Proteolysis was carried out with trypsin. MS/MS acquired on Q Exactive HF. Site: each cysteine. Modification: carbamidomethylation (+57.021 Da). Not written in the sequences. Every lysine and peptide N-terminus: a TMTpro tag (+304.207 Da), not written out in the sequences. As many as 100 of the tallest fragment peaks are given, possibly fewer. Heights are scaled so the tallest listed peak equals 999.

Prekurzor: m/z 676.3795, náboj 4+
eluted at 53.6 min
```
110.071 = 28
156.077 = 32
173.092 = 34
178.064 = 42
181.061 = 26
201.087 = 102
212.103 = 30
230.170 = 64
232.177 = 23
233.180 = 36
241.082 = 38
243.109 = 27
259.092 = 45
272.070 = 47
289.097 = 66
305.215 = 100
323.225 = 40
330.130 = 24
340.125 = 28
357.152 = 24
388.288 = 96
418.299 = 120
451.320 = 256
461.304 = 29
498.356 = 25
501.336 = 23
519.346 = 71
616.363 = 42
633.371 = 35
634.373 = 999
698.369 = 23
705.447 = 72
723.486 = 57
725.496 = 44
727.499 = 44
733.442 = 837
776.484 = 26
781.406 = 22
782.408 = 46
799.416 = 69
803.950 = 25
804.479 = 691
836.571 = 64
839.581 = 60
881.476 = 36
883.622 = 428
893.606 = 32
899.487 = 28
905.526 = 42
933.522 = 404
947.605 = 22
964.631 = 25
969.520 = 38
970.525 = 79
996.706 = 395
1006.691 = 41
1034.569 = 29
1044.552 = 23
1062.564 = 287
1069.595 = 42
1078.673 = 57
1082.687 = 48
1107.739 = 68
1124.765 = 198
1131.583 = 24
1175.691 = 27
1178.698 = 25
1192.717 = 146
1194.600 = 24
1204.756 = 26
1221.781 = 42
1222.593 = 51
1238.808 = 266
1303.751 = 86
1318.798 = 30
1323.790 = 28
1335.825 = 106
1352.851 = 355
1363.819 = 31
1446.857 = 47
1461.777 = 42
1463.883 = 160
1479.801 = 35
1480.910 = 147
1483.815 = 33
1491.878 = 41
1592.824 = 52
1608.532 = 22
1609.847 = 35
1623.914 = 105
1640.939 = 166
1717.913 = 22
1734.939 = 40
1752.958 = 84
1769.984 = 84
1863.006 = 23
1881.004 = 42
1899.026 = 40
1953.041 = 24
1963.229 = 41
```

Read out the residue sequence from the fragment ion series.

Since the precursor at m/z 676.3795 has charge 4+, its neutral mass is 2701.489 Da.

Beginning at water plus a proton (19.018), read the y ions from the C-terminus:
y1 451.320: +432.302 = K(+304.21)
y2 883.622: +432.302 = K(+304.21)
y3 996.706: +113.084 = L/I
y4 1124.765: +128.059 = Q
y5 1238.808: +114.043 = N
y6 1352.851: +114.043 = N
y7 1480.910: +128.059 = Q
y8 1640.939: +160.029 = C(+57.02)
y9 1769.984: +129.045 = E
y10 1899.026: +129.042 = E
The gap from the last y ion to the whole peptide (MH+) is 803.47, which corresponds to an unread stretch

In the b series, reading runs from the N-terminus and begins at a proton (1.007):
b1 418.299: +417.292 = L/I with the terminal +304.21
b2 519.346: +101.047 = T
b3 634.373: +115.027 = D
b4 733.442: +99.069 = V
b5 804.479: +71.037 = A
b6 933.522: +129.043 = E
b7 1062.564: +129.042 = E
b8 1222.593: +160.029 = C(+57.02)

The sequence assigned to this spectrum is LTDVAEECQNNQLKK, and its computed mass is 2701.489 Da. The steps do not tell L from I, so the letters chosen there are not shown by the ladders.

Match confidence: 0.99
Annotated peaks:
  173.092 internal AE-CO
  201.087 internal AE
  241.082 internal EE-H2O
  243.109 internal QN
  259.092 internal EE
  289.097 internal CQ
  305.215 whole tag
  330.130 internal AEE
  357.152 internal QNN
  418.299 b1
  451.320 y1
  501.336 b2-H2O
  519.346 b2
  616.363 b3-H2O
  634.373 b3
  705.447 a4
  733.442 b4
  776.484 a5
  804.479 b5
  883.622 y2
  905.526 a6
  933.522 b6
  996.706 y3
  1034.569 a7
  1044.552 b7-H2O
  1062.564 b7
  1107.739 y4-NH3
  1124.765 y4
  1194.600 a8
  1221.781 y5-NH3
  1222.593 b8
  1238.808 y5
  1335.825 y6-NH3
  1352.851 y6
  1463.883 y7-NH3
  1480.910 y7
  1623.914 y8-NH3
  1640.939 y8
  1752.958 y9-NH3
  1769.984 y9
  1881.004 y10-H2O
  1899.026 y10
  1953.041 y11-NH3